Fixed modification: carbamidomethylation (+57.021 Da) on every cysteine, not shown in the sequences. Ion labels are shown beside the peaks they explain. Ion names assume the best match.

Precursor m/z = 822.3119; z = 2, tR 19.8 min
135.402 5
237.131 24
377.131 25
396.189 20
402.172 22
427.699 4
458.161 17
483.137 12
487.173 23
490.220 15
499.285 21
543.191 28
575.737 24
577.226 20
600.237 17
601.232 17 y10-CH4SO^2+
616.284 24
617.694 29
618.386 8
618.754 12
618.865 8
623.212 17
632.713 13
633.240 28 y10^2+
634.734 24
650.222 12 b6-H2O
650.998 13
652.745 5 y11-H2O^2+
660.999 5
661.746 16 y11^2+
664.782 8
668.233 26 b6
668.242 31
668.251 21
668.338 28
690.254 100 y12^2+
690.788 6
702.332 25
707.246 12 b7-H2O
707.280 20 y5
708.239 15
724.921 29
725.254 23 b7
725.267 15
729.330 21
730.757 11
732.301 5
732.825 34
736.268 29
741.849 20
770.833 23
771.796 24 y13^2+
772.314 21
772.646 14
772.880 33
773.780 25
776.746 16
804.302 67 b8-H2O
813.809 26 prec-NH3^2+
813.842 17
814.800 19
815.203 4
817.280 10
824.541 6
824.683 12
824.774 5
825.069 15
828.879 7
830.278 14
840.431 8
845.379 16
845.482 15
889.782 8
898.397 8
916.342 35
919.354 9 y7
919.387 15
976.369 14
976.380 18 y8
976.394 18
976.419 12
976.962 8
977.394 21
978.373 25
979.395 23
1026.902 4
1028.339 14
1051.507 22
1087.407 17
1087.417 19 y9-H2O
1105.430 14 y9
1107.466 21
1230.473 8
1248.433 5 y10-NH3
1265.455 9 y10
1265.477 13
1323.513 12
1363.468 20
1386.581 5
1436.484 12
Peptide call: TYGGCEGPDAM(ox)Y(ph)VK - high
Share of listed intensity explained: 25%
Taxon: Homo sapiens
Precursor neutral mass: 1642.609 Da
Order not fixed by the main ion series: P8-D9, A10-K14

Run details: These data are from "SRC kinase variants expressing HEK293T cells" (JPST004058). Taxon: Homo sapiens. Experimental condition: strain: HEK293T; material: cell lysate; extract: TiO2 phosphopeptide enrichment. The digesting enzyme was trypsin.